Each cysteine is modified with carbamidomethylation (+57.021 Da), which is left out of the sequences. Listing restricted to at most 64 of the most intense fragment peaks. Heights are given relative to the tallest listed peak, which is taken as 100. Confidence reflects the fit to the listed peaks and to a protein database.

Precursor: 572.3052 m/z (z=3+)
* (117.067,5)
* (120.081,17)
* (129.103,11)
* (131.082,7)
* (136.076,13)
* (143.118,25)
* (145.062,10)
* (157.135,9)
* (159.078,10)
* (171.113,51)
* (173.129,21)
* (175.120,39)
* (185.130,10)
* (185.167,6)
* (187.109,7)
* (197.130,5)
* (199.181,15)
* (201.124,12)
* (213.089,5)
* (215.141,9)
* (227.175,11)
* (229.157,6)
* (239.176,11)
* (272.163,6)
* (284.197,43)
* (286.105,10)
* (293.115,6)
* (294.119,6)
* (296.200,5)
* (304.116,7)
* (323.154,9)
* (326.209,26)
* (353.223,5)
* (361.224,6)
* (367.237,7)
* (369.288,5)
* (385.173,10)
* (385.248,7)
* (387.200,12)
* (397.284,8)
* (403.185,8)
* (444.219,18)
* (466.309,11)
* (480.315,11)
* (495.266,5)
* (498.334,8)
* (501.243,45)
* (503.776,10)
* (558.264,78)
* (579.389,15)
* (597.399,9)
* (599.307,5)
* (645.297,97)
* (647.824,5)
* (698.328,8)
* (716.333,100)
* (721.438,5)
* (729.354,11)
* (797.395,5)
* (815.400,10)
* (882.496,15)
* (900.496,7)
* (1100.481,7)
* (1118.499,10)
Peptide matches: {"VAILTVSDTVASGGGPDR": "99%"}
Elemental formula: C72H123N21O27 | Calculated monoisotopic mass: 1713.8897 Da | Mass error: +2.4 ppm | Bond coverage: 13 of 17 | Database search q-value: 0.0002
Matched peaks:
* (117.067,5) int SG-28
* (120.081,17) none
* (129.103,11) none
* (131.082,7) int AS-28
* (136.076,13) none
* (143.118,25) a2
* (145.062,10) int SG
* (157.135,9) int AI-28
* (159.078,10) int AS
* (171.113,51) b2
* (173.129,21) int TV-28
* (175.120,39) y1
* (185.130,10) int AI
* (185.167,6) none
* (187.109,7) int VS
* (197.130,5) int LT-18
* (199.181,15) int IL-28
* (201.124,12) int TV
* (213.089,5) int PD
* (215.141,9) int LT
* (227.175,11) int IL
* (229.157,6) none
* (239.176,11) none
* (272.163,6) int TVA
* (284.197,43) b3
* (286.105,10) int SDT-18
* (293.115,6) none
* (294.119,6) none
* (296.200,5) none
* (304.116,7) int SDT
* (323.154,9) y7^2
* (326.209,26) none
* (353.223,5) none
* (361.224,6) none
* (367.237,7) none
* (369.288,5) a4
* (385.173,10) none
* (385.248,7) none
* (387.200,12) y3
* (397.284,8) b4
* (403.185,8) int TVSD
* (444.219,18) y4
* (466.309,11) none
* (480.315,11) b5-18
* (495.266,5) none
* (498.334,8) b5
* (501.243,45) y5
* (503.776,10) none
* (558.264,78) y6
* (579.389,15) b6-18
* (597.399,9) b6
* (599.307,5) none
* (645.297,97) y7
* (647.824,5) none
* (698.328,8) y8-18
* (716.333,100) y8
* (721.438,5) none
* (729.354,11) none
* (797.395,5) y9-18
* (815.400,10) y9
* (882.496,15) b9-18
* (900.496,7) none
* (1100.481,7) none
* (1118.499,10) y12

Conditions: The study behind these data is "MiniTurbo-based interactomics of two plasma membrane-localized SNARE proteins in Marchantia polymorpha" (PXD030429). The biological material was derived from Marchantia polymorpha. Enzyme: trypsin. MS2 spectra: HCD, acquired on Q Exactive.